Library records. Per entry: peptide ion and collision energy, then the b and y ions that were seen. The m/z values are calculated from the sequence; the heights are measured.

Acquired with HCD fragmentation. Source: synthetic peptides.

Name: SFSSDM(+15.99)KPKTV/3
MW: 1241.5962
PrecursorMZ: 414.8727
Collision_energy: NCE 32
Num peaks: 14
118.086 275 y1
219.134 671 y2
235.108 488 b2
322.140 37 b3
347.229 165 y3
360.210 262 y6^2
417.723 203 y7^2
444.282 999 y4
461.239 303 y8^2
504.755 441 y9^2
572.377 350 y5
719.412 262 y6
834.439 252 y7
921.471 110 y8

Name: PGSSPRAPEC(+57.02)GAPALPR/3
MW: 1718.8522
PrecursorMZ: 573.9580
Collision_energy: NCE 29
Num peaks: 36
155.081 154 b2
175.119 28 y1
242.114 54 b3
272.172 36 y2
277.176 280 y5^2
312.695 16 y6^2
327.172 9 b7^2
329.146 27 b4
375.698 10 b8^2
385.256 23 y3
421.221 15 y8^2
440.220 65 b9^2
456.293 78 y4
520.235 77 b10^2
534.269 18 y10^2
548.746 146 b11^2
553.346 628 y5
569.787 13 y11^2
582.299 8 b6
584.264 155 b12^2
624.383 33 y6
647.838 10 y12^2
653.337 29 b7
668.309 16 b14^2
681.404 104 y7
696.364 305 y13^2
724.851 8 b15^2
739.880 174 y14^2
783.396 410 y15^2
811.907 999 y16^2
841.435 66 y8
879.432 56 b9
970.477 11 y9
1067.530 21 y10
1096.484 44 b11
1167.521 74 b12

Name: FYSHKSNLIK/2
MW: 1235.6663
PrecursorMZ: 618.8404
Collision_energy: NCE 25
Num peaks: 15
147.113 807 y1
260.197 138 y2
311.139 170 b2
420.259 173 y7^2
463.775 999 y8^2
489.246 238 b8^2
535.230 178 b4
545.306 378 y9^2
545.788 412 b9^2
574.356 267 y5
663.325 170 b5
702.451 203 y6
926.542 615 y8
977.484 337 b8
1090.568 631 b9

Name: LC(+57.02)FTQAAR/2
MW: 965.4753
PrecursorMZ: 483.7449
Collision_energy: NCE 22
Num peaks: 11
175.119 26 y1
246.156 24 y2
274.122 525 b2
317.193 53 y3
421.190 48 b3
427.203 235 y7^2
445.252 78 y4
522.238 16 b4
546.299 240 y5
693.368 999 y6
853.398 121 y7

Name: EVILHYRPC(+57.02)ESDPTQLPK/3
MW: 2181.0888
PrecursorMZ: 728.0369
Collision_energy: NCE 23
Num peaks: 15
229.118 437 b2
244.166 919 y2
342.202 466 b3
342.208 466 y6^2
443.237 120 y8^2
587.774 260 y10^2
636.300 242 y11^2
683.409 560 y6
714.351 432 y12^2
750.351 622 b12^2
795.883 714 y13^2
864.412 999 y14^2
913.431 407 b15^2
920.954 400 y15^2
969.973 544 b16^2

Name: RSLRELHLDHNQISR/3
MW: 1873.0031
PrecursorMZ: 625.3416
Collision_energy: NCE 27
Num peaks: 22
175.119 95 y1
321.688 37 b5^2
375.235 14 y3
377.701 26 y6^2
378.230 16 b6^2
435.215 13 y7^2
446.759 39 b7^2
491.757 23 y8^2
503.294 50 y4
503.301 50 b8^2
560.286 17 y9^2
560.815 999 b9^2
616.828 102 y10^2
617.337 67 y5
629.344 35 b10^2
750.395 17 b12^2
754.395 365 y6
806.937 18 b13^2
850.453 38 b14^2
859.458 59 y14^2
869.422 36 y7
982.506 18 y8

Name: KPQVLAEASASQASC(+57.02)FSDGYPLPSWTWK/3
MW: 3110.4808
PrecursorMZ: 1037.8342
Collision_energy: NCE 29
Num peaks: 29
147.113 94 y1
226.155 64 b2
333.192 120 y2
434.240 223 y3
453.282 84 b4
498.280 51 b10^2
507.774 47 y8^2
566.366 83 b5
605.825 57 b12^2
620.319 118 y4
637.403 103 b6
641.344 82 b13^2
707.351 59 y5
766.446 93 b7
804.404 945 y6
837.483 102 b8
917.488 52 y7
924.515 105 b9
967.949 45 b19^2
995.552 134 b10
1014.541 999 y8
1082.584 72 b11
1177.604 87 y9
1210.643 94 b12
1234.625 183 y10
1281.680 142 b13
1349.652 57 y11
1368.712 84 b14
1436.684 185 y12

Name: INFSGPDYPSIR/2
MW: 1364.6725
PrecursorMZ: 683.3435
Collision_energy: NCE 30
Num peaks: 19
175.119 253 y1
228.134 999 b2
288.203 55 y2
375.203 212 b3
424.219 126 y7^2
452.730 128 y8^2
462.235 46 b4
472.288 439 y4
496.246 50 y9^2
519.256 34 b5
569.780 65 y10^2
616.309 50 b6
635.351 393 y5
750.378 66 y6
847.431 545 y7
904.452 789 y8
991.484 756 y9
1138.553 539 y10
1252.596 68 y11

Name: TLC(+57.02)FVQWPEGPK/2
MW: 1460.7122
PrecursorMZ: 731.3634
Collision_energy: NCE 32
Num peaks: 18
147.113 23 y1
215.139 267 b2
244.166 58 y2
301.187 259 y3
375.170 212 b3
430.230 55 y4
470.748 4 y8^2
522.238 47 b4
527.282 999 y5
621.307 19 b5
624.298 30 y10^2
713.362 476 y6
749.365 6 b6
841.420 328 y7
935.444 11 b7
940.489 406 y8
1087.557 311 y9
1247.588 265 y10

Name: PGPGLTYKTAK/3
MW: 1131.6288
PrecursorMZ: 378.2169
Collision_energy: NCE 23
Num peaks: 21
147.113 103 y1
155.081 234 b2
218.150 28 y2
224.150 22 y4^2
305.682 73 y5^2
309.156 98 b4
319.198 85 y3
356.205 65 y6^2
407.727 28 b8^2
422.240 174 b5
441.258 52 y8^2
447.293 102 y4
458.250 29 b9^2
489.785 757 y9^2
493.769 49 b10^2
518.295 999 y10^2
523.287 54 b6
610.356 122 y5
711.404 122 y6
824.488 16 y7
881.509 51 y8

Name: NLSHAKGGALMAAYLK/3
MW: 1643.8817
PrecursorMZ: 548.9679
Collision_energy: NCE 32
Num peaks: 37
147.113 519 y1
228.134 402 b2
260.197 346 y2
315.166 68 b3
348.691 64 y6^2
405.233 63 y7^2
418.722 51 b9^2
423.260 207 y3
452.225 42 b4
475.264 109 b10^2
494.297 287 y4
523.262 126 b5
540.785 67 b11^2
561.821 62 y11^2
565.334 746 y5
576.303 154 b12^2
597.339 259 y12^2
611.822 163 b13^2
651.357 58 b6
665.869 342 y13^2
693.353 24 b14^2
696.375 747 y6
708.379 36 b7
709.385 999 y14^2
765.400 44 b8
765.927 61 y15^2
809.459 185 y7
836.437 142 b9
880.496 39 y8
937.518 56 y9
949.521 80 b10
994.539 268 y10
1080.562 17 b11
1122.634 127 y11
1193.671 116 y12
1222.636 41 b13
1385.699 16 b14